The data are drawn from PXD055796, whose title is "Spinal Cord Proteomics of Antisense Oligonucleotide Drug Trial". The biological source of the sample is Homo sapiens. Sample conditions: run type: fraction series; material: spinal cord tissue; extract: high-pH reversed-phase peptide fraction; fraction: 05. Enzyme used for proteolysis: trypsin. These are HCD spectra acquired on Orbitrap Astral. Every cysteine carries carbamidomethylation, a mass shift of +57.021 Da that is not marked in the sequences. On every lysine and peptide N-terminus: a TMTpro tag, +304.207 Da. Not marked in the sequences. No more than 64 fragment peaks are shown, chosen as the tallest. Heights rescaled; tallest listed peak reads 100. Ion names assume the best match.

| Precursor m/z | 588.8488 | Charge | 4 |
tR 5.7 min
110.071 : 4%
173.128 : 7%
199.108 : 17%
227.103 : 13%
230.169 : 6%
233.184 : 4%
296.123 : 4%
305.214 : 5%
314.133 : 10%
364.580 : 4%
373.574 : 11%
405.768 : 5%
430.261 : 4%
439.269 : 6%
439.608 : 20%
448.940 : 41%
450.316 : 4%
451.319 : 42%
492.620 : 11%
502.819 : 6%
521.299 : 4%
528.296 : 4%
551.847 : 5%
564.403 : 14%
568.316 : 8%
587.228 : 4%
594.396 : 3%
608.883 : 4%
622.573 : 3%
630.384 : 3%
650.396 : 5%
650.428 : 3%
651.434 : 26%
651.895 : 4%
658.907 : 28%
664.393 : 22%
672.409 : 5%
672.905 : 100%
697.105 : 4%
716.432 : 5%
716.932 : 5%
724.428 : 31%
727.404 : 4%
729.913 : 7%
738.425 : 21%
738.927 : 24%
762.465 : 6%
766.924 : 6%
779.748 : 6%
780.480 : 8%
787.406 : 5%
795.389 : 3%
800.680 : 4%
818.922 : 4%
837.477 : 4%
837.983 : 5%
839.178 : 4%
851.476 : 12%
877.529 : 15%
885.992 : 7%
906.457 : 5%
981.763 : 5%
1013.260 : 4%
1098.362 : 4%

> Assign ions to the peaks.
ion	m/z
b9^2	672.91
y1	451.32
b9^3	448.94
y3	651.43
b10^2 iso1	738.93
b9-NH3^2	664.39
b10^2	738.43
PE-CO internal	199.11
y5	877.53
y2	564.40
PE internal	227.10
b12^2	851.48
b7^3	373.57
b10^3	492.62
PES internal	314.13
y4	780.48
b10-NH3^2	729.91
b13-H2O^2	885.99
y4-H2O	762.47
y5^2	439.27
b6-NH3^2	502.82
intact tag	305.21
b4-NH3^2	405.77
PES-H2O internal	296.12
y5-H2O^2	430.26

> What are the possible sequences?
RLPRPPPPEMPESLK (99%)

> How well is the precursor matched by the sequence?
A theoretical m/z of 588.8484 puts the error at +0.7 ppm.